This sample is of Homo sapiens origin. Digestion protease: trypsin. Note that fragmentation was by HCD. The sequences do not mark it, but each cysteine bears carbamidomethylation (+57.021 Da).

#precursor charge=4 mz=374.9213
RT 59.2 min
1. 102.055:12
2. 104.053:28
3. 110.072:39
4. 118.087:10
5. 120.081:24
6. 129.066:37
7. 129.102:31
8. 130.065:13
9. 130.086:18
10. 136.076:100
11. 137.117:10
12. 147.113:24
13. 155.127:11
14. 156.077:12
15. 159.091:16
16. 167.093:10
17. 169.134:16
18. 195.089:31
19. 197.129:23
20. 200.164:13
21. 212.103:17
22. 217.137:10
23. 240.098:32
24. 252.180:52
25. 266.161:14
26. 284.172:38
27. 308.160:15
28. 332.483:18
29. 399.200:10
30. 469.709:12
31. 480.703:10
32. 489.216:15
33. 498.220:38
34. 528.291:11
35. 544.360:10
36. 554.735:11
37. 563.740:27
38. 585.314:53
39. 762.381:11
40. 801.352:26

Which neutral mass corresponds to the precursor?
1495.656 Da, from (m/z − 1.00728) × 4.

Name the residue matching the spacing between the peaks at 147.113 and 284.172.
The gap equals 137.059 and corresponds to histidine (H), which has a residue mass of 137.059.

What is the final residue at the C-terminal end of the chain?
Lysine, i.e. K.

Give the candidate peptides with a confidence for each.
1. EQLMGHSEWDHK: 99%

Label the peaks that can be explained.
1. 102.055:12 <a1>
2. 104.053:28 <Imm-M>
3. 110.072:39 <Imm-H>
4. 118.087:10 <?>
5. 120.081:24 <?>
6. 129.066:37 <?>
7. 129.102:31 <y1-H2O>
8. 130.065:13 <?>
9. 130.086:18 <y1-NH3>
10. 136.076:100 <?>
11. 137.117:10 <?>
12. 147.113:24 <y1>
13. 155.127:11 <?>
14. 156.077:12 <?>
15. 159.091:16 <Imm-W>
16. 167.093:10 <int GH-CO>
17. 169.134:16 <?>
18. 195.089:31 <int GH>
19. 197.129:23 <?>
20. 200.164:13 <?>
21. 212.103:17 <?>
22. 217.137:10 <?>
23. 240.098:32 <b2-H2O>
24. 252.180:52 <?>
25. 266.161:14 <y2-H2O>
26. 284.172:38 <y2>
27. 308.160:15 <?>
28. 332.483:18 <y8(3+)>
29. 399.200:10 <y3>
30. 469.709:12 <y7(2+)>
31. 480.703:10 <?>
32. 489.216:15 <y8-H2O(2+)>
33. 498.220:38 <y8(2+)>
34. 528.291:11 <?>
35. 544.360:10 <?>
36. 554.735:11 <y9-H2O(2+)>
37. 563.740:27 <y9(2+)>
38. 585.314:53 <?>
39. 762.381:11 <?>
40. 801.352:26 <y6>

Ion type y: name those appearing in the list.
y1, y2, y3, y6, y7, y8 and y9.